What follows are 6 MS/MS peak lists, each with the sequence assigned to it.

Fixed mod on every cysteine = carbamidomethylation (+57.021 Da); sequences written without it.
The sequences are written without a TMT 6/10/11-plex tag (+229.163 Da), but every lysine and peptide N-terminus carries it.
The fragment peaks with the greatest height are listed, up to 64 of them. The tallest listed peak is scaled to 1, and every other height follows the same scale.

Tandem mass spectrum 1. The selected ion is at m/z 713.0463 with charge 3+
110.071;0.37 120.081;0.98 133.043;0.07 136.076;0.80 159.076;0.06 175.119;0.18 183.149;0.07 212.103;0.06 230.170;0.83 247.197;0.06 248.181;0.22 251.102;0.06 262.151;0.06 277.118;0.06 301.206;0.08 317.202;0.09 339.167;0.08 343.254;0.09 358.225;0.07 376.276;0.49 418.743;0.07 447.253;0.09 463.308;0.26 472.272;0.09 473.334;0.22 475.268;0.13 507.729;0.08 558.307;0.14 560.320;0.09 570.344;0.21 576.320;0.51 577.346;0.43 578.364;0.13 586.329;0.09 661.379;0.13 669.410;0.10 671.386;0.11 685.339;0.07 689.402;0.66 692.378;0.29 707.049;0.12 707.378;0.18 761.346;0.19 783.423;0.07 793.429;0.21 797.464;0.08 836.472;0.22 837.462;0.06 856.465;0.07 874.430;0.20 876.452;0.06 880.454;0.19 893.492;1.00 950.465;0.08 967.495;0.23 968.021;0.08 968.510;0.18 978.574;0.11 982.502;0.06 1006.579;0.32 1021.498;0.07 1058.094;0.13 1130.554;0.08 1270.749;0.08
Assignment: SSATIFGLYSSTDNSK selected as M+1 0.99
Modifications: only the fixed ones
Theoretical neutral mass: 2135.1152 Da
Explained intensity: 64%
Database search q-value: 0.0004
Ions assigned:
110.071;0.37[?] 120.081;0.98[immonium F] 133.043;0.07[?] 136.076;0.80[immonium Y] 159.076;0.06[int. SA] 175.119;0.18[?] 183.149;0.07[?] 212.103;0.06[?] 230.170;0.83[tag ion] 247.197;0.06[?] 248.181;0.22[?] 251.102;0.06[int. YS] 262.151;0.06[?] 277.118;0.06[?] 301.206;0.08[?] 317.202;0.09[b1] 339.167;0.08[?] 343.254;0.09[?] 358.225;0.07[?] 376.276;0.49[y1] 418.743;0.07[?] 447.253;0.09[?] 463.308;0.26[y2] 472.272;0.09[?] 473.334;0.22[?] 475.268;0.13[b3] 507.729;0.08[?] 558.307;0.14[b4-H2O] 560.320;0.09[y3-NH3] 570.344;0.21[?] 576.320;0.51[b4] 577.346;0.43[y3] 578.364;0.13[?] 586.329;0.09[?] 661.379;0.13[?] 669.410;0.10[?] 671.386;0.11[?] 685.339;0.07[?] 689.402;0.66[b5] 692.378;0.29[y4] 707.049;0.12[?] 707.378;0.18[?] 761.346;0.19[?] 783.423;0.07[?] 793.429;0.21[y5] 797.464;0.08[?] 836.472;0.22[b6] 837.462;0.06[?] 856.465;0.07[?] 874.430;0.20[?] 876.452;0.06[?] 880.454;0.19[y6] 893.492;1.00[b7] 950.465;0.08[y7-NH3] 967.495;0.23[y7] 968.021;0.08[?] 968.510;0.18[?] 978.574;0.11[?] 982.502;0.06[?] 1006.579;0.32[b8] 1021.498;0.07[?] 1058.094;0.13[?] 1130.554;0.08[y8] 1270.749;0.08[?]

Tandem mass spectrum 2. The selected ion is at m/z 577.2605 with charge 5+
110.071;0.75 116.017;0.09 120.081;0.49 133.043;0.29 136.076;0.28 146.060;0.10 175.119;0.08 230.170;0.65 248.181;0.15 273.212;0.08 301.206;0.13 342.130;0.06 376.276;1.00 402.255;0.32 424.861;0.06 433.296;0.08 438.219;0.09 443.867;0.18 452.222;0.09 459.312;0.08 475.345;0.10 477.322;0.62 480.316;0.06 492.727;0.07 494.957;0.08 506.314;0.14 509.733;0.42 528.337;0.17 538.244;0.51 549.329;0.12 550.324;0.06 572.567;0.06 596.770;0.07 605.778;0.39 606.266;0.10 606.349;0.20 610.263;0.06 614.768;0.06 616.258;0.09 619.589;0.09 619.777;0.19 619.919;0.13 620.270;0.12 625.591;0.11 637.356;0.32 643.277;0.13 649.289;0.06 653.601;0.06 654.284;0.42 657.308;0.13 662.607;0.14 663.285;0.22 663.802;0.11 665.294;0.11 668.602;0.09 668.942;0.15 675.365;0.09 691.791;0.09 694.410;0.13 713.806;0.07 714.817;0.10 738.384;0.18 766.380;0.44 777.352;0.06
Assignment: ATFGCHDGYSLDGPEEIECTK and a calcium ion in place of two protons (+37.947 Da), position not fixed by the fragments 0.90
Ions assigned:
110.071;0.75[immonium H] 116.017;0.09[?] 120.081;0.49[immonium F] 133.043;0.29[immonium C(cam)] 136.076;0.28[immonium Y] 146.060;0.10[?] 175.119;0.08[?] 230.170;0.65[tag ion] 248.181;0.15[?] 273.212;0.08[a1] 301.206;0.13[b1] 342.130;0.06[?] 376.276;1.00[y1] 402.255;0.32[b2] 424.861;0.06[?] 433.296;0.08[?] 438.219;0.09[?] 443.867;0.18[?] 452.222;0.09[b6++] 459.312;0.08[y2-H2O] 475.345;0.10[?] 477.322;0.62[y2] 480.316;0.06[?] 492.727;0.07[?] 494.957;0.08[?] 506.314;0.14[?] 509.733;0.42[b7++] 528.337;0.17[?] 538.244;0.51[b8++] 549.329;0.12[b3] 550.324;0.06[?] 572.567;0.06[?] 596.770;0.07[?] 605.778;0.39[?] 606.266;0.10[?] 606.349;0.20[b4] 610.263;0.06[?] 614.768;0.06[?] 616.258;0.09[?] 619.589;0.09[?] 619.777;0.19[b9++] 619.919;0.13[?] 620.270;0.12[?] 625.591;0.11[?] 637.356;0.32[y3] 643.277;0.13[?] 649.289;0.06[?] 653.601;0.06[?] 654.284;0.42[b10-H2O++] 657.308;0.13[?] 662.607;0.14[?] 663.285;0.22[b10++] 663.802;0.11[?] 665.294;0.11[y9++] 668.602;0.09[?] 668.942;0.15[?] 675.365;0.09[?] 691.791;0.09[?] 694.410;0.13[?] 713.806;0.07[y10-H2O++] 714.817;0.10[?] 738.384;0.18[a5] 766.380;0.44[b5] 777.352;0.06[b12++]

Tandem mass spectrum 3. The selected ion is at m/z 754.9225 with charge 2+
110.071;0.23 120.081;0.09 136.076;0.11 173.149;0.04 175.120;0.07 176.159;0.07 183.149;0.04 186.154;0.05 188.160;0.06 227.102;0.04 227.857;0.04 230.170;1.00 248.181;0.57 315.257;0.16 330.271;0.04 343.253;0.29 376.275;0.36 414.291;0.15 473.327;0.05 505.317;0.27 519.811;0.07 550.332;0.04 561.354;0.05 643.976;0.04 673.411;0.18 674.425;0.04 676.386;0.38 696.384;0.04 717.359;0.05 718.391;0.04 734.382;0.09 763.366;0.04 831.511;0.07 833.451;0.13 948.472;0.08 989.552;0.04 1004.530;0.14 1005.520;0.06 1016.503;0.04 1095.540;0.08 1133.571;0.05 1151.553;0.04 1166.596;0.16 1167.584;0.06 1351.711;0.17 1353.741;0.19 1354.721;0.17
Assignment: LAFDVNDEK 0.99
Modifications: only the fixed ones
Theoretical neutral mass: 1507.8288 Da
Precursor error: +1.1 ppm
Explained intensity: 57%
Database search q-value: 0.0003
Ions assigned:
110.071;0.23[?] 120.081;0.09[immonium F] 136.076;0.11[?] 173.149;0.04[?] 175.120;0.07[?] 176.159;0.07[?] 183.149;0.04[?] 186.154;0.05[?] 188.160;0.06[?] 227.102;0.04[?] 227.857;0.04[?] 230.170;1.00[tag ion] 248.181;0.57[?] 315.257;0.16[a1] 330.271;0.04[?] 343.253;0.29[b1] 376.275;0.36[y1] 414.291;0.15[b2] 473.327;0.05[?] 505.317;0.27[y2] 519.811;0.07[?] 550.332;0.04[?] 561.354;0.05[b3] 643.976;0.04[?] 673.411;0.18[?] 674.425;0.04[?] 676.386;0.38[b4] 696.384;0.04[?] 717.359;0.05[y4-NH3] 718.391;0.04[?] 734.382;0.09[y4] 763.366;0.04[?] 831.511;0.07[?] 833.451;0.13[y5] 948.472;0.08[y6] 989.552;0.04[?] 1004.530;0.14[b7] 1005.520;0.06[?] 1016.503;0.04[?] 1095.540;0.08[y7] 1133.571;0.05[b8] 1151.553;0.04[?] 1166.596;0.16[y8] 1167.584;0.06[?] 1351.711;0.17[?] 1353.741;0.19[?] 1354.721;0.17[?]

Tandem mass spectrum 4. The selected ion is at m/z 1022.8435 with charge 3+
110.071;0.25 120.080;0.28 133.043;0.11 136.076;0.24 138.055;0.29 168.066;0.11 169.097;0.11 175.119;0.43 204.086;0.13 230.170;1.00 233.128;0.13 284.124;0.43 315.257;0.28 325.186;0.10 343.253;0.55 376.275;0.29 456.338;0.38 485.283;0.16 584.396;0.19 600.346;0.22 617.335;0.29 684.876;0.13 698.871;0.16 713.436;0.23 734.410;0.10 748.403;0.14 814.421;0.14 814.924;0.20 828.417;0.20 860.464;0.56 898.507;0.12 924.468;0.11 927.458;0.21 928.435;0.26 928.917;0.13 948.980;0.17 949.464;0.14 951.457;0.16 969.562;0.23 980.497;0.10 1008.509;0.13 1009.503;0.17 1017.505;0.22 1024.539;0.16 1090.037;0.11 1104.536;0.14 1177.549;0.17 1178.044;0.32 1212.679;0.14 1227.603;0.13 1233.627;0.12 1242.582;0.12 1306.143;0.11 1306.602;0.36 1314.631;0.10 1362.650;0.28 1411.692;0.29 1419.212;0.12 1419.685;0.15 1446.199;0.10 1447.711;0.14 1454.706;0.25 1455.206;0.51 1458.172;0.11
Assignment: LLQEGQALEYVCPSGFYPYPVQTR with a sodium ion in place of a proton (+21.982 Da); the site is not settled 0.90
Ions assigned:
110.071;0.25[?] 120.080;0.28[immonium F] 133.043;0.11[immonium C(cam)] 136.076;0.24[immonium Y] 138.055;0.29[?] 168.066;0.11[?] 169.097;0.11[?] 175.119;0.43[y1] 204.086;0.13[?] 230.170;1.00[tag ion] 233.128;0.13[?] 284.124;0.43[?] 315.257;0.28[a1] 325.186;0.10[int. PVQ] 343.253;0.55[b1] 376.275;0.29[?] 456.338;0.38[b2] 485.283;0.16[y4-H2O] 584.396;0.19[b3] 600.346;0.22[y5] 617.335;0.29[?] 684.876;0.13[?] 698.871;0.16[?] 713.436;0.23[b4] 734.410;0.10[?] 748.403;0.14[?] 814.421;0.14[?] 814.924;0.20[?] 828.417;0.20[?] 860.464;0.56[y7] 898.507;0.12[b6] 924.468;0.11[?] 927.458;0.21[?] 928.435;0.26[?] 928.917;0.13[?] 948.980;0.17[?] 949.464;0.14[?] 951.457;0.16[?] 969.562;0.23[b7] 980.497;0.10[?] 1008.509;0.13[?] 1009.503;0.17[?] 1017.505;0.22[?] 1024.539;0.16[?] 1090.037;0.11[?] 1104.536;0.14[?] 1177.549;0.17[y20++] 1178.044;0.32[y20++ isotope] 1212.679;0.14[?] 1227.603;0.13[y10] 1233.627;0.12[?] 1242.582;0.12[?] 1306.143;0.11[?] 1306.602;0.36[?] 1314.631;0.10[y11] 1362.650;0.28[y23++] 1411.692;0.29[y12] 1419.212;0.12[?] 1419.685;0.15[?] 1446.199;0.10[?] 1447.711;0.14[?] 1454.706;0.25[?] 1455.206;0.51[?] 1458.172;0.11[?]

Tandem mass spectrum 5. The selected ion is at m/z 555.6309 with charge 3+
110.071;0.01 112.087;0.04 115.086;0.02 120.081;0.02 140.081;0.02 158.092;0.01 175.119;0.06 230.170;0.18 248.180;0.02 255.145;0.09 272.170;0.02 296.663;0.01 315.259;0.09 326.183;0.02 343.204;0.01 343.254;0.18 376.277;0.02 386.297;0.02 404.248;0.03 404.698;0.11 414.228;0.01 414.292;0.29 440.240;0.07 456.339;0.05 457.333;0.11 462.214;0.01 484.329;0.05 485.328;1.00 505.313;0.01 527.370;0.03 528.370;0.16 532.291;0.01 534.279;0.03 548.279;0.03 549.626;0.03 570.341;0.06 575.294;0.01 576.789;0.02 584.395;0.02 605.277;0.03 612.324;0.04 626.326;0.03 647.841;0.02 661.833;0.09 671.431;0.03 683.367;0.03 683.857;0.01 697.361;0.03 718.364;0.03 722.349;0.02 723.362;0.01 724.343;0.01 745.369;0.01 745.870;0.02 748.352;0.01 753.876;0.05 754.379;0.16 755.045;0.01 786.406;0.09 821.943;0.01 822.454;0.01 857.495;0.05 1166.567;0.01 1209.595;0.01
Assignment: ILAGSADSEGVAAPR + a sodium ion in place of a proton (+21.982 Da) (site open) 0.90
Ions assigned:
110.071;0.01[?] 112.087;0.04[immonium R-NH3] 115.086;0.02[?] 120.081;0.02[?] 140.081;0.02[?] 158.092;0.01[y1-NH3] 175.119;0.06[y1] 230.170;0.18[tag ion] 248.180;0.02[?] 255.145;0.09[y2-NH3] 272.170;0.02[y2] 296.663;0.01[?] 315.259;0.09[a1] 326.183;0.02[y3-NH3] 343.204;0.01[y3] 343.254;0.18[b1] 376.277;0.02[?] 386.297;0.02[?] 404.248;0.03[?] 404.698;0.11[y8++] 414.228;0.01[?] 414.292;0.29[?] 440.240;0.07[?] 456.339;0.05[b2] 457.333;0.11[?] 462.214;0.01[y9++] 484.329;0.05[?] 485.328;1.00[?] 505.313;0.01[?] 527.370;0.03[b3] 528.370;0.16[?] 532.291;0.01[?] 534.279;0.03[?] 548.279;0.03[?] 549.626;0.03[p-H2O+++] 570.341;0.06[y6] 575.294;0.01[?] 576.789;0.02[?] 584.395;0.02[b4] 605.277;0.03[y13++] 612.324;0.04[?] 626.326;0.03[?] 647.841;0.02[?] 661.833;0.09[?] 671.431;0.03[b5] 683.367;0.03[?] 683.857;0.01[?] 697.361;0.03[?] 718.364;0.03[?] 722.349;0.02[?] 723.362;0.01[?] 724.343;0.01[?] 745.369;0.01[?] 745.870;0.02[?] 748.352;0.01[?] 753.876;0.05[?] 754.379;0.16[?] 755.045;0.01[?] 786.406;0.09[?] 821.943;0.01[?] 822.454;0.01[?] 857.495;0.05[b7] 1166.567;0.01[?] 1209.595;0.01[?]

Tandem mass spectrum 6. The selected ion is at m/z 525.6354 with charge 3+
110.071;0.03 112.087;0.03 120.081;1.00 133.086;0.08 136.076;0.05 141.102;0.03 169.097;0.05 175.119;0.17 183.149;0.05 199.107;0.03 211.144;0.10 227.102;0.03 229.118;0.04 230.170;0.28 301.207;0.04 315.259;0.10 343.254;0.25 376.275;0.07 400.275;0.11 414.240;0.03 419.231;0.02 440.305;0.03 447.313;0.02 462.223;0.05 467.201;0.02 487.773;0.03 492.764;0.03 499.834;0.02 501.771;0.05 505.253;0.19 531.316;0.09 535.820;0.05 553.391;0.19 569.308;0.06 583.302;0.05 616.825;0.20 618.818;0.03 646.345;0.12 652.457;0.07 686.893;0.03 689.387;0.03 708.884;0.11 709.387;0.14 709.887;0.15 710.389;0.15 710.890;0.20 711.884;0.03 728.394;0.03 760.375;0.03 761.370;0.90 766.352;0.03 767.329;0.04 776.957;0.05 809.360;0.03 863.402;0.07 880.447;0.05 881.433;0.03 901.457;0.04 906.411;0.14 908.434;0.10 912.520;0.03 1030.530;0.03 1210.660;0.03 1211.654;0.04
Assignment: LPLVPALDGCLR with a sodium ion in place of a proton (+21.982 Da) (unlocalised) 0.90
Ions assigned:
110.071;0.03[?] 112.087;0.03[immonium R-NH3] 120.081;1.00[?] 133.086;0.08[?] 136.076;0.05[?] 141.102;0.03[?] 169.097;0.05[?] 175.119;0.17[y1] 183.149;0.05[?] 199.107;0.03[?] 211.144;0.10[?] 227.102;0.03[?] 229.118;0.04[?] 230.170;0.28[tag ion] 301.207;0.04[?] 315.259;0.10[a1] 343.254;0.25[b1] 376.275;0.07[?] 400.275;0.11[?] 414.240;0.03[?] 419.231;0.02[?] 440.305;0.03[b2] 447.313;0.02[?] 462.223;0.05[y8++] 467.201;0.02[?] 487.773;0.03[?] 492.764;0.03[?] 499.834;0.02[?] 501.771;0.05[?] 505.253;0.19[y4] 531.316;0.09[?] 535.820;0.05[?] 553.391;0.19[b3] 569.308;0.06[?] 583.302;0.05[?] 616.825;0.20[y11++] 618.818;0.03[?] 646.345;0.12[?] 652.457;0.07[b4] 686.893;0.03[?] 689.387;0.03[?] 708.884;0.11[?] 709.387;0.14[?] 709.887;0.15[?] 710.389;0.15[?] 710.890;0.20[?] 711.884;0.03[?] 728.394;0.03[?] 760.375;0.03[?] 761.370;0.90[?] 766.352;0.03[?] 767.329;0.04[?] 776.957;0.05[?] 809.360;0.03[y7-NH3] 863.402;0.07[?] 880.447;0.05[?] 881.433;0.03[?] 901.457;0.04[?] 906.411;0.14[y8-NH3] 908.434;0.10[?] 912.520;0.03[?] 1030.530;0.03[?] 1210.660;0.03[?] 1211.654;0.04[?]

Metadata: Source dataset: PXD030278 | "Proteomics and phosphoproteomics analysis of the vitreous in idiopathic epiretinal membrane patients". The sample material stems from Homo sapiens. The study characterizes the vitreous proteome and phosphoproteome of patients with idiopathic epiretinal membrane, compared with patients with idiopathic macular hole as controls, to find fibrosis-related biomarkers and therapeutic targets. Samples were TMT-labelled and pooled, with parallel reaction monitoring used for verification. Experimental condition: material: vitreous humor. The digestion used trypsin. These are HCD spectra acquired on Orbitrap Exploris 480.